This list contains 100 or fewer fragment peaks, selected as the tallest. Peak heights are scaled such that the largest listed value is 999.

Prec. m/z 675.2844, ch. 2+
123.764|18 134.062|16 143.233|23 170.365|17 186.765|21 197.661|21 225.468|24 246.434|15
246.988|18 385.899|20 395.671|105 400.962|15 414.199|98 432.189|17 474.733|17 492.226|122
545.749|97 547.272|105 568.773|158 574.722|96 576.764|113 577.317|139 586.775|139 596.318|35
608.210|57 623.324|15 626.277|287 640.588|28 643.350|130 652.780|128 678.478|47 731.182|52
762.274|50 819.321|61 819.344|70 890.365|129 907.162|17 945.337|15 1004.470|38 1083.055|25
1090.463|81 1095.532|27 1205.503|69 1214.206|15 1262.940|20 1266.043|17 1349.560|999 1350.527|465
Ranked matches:
1. GSDSIAY(+79.97)DKGEK	probable, 90%
Mods: phosphorylation on Y7
Elemental formula: C53H85N14O25P
Calculated mass: 1348.5548 Da
Matched intensity: 33%
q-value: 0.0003
Protein match: Alpha-adducin (ADD1, P35611)
Protein positions: 132-143
Order taken from the database: G1-S2, S4-I5, Y7-K12
Marked peaks: y6 = 819.32, y7 = 890.37, y9 = 1090.46, y9++ = 545.75, y10 = 1205.50, prec = 1349.56

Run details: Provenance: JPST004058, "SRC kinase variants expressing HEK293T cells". The sample material stems from Homo sapiens. Recorded for this sample: strain: HEK293T; material: cell lysate; extract: TiO2 phosphopeptide enrichment. Proteins were digested with trypsin.